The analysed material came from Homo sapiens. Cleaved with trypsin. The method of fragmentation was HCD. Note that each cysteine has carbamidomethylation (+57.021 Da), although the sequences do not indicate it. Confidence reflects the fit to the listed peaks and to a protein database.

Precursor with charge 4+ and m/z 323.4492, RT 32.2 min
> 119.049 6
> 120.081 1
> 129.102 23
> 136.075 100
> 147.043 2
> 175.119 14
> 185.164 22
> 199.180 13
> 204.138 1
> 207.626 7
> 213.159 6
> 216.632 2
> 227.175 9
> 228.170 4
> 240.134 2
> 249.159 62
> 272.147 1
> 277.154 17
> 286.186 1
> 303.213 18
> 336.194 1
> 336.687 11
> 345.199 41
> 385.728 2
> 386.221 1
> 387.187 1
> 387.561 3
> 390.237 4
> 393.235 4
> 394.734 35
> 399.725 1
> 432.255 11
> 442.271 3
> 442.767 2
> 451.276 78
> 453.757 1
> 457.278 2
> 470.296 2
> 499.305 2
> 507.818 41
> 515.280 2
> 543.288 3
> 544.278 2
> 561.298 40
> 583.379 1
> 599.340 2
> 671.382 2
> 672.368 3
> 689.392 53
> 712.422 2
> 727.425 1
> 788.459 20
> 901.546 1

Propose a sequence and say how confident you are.
IYLLVKEEKR - 99%

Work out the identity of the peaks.
- immonium Y, 136.075
- y7 2+, 451.276
- a2, 249.159
- y5, 689.392
- y5 2+, 345.199
- y8 2+, 507.818
- y4, 561.298
- y6 2+, 394.734
- int(LV-CO), 185.164
- y6, 788.459
- y2, 303.213
- b2, 277.154
- y1, 175.119
- int(LL-CO), 199.180
- y3, 432.255
- y5-NH3 2+, 336.687
- int(LL), 227.175
- y3-H2O 2+, 207.626
- int(LV), 213.159
- y9 3+, 393.235
- b3, 390.237
- int(VK), 228.170
- y4-H2O, 543.288
- y5-NH3, 672.368
- y7-H2O 2+, 442.271
- y7-NH3 2+, 442.767
- int(KEEK), 515.280
- y3 2+, 216.632
- int(LVKE), 470.296
- y6-H2O 2+, 385.728
- y8-NH3 2+, 499.305
- y5-H2O, 671.382
- y5-H2O 2+, 336.194
- y4-H2O 2+, 272.147
- y7, 901.546
- y2-NH3, 286.186
- int(KEE), 387.187
- y6-NH3 2+, 386.221

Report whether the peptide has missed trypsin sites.
No cut occurred after K6 and K9, so the count is 2.